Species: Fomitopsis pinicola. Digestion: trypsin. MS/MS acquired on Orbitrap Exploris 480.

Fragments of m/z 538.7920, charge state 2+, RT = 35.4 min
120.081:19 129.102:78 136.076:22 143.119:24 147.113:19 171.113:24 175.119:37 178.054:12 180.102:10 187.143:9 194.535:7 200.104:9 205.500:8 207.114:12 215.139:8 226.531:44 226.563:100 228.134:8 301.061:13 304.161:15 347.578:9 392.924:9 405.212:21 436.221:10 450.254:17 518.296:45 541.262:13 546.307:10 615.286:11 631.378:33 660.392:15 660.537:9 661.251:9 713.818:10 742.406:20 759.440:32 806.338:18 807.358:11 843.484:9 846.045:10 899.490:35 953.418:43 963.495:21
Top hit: IGM[+15.9949]QLLTER, 0.99
Intensity explained: 34%
Backbone bonds with an ion: 8 of 8
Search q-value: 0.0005
Protein: Cytochrome P450 (FOMPIDRAFT_1163803, S8E8C6)
Neutral mass: 1075.569 Da
Identified fragments: {"y1": 175.119, "y2": 304.161, "y3": 405.212, "y4": 518.296, "y5": 631.378, "y6": 759.440, "y8": 963.495, "b2": 171.113, "y6-NH3": 742.406, "y8-CH4SO": 899.490, "a2": 143.119}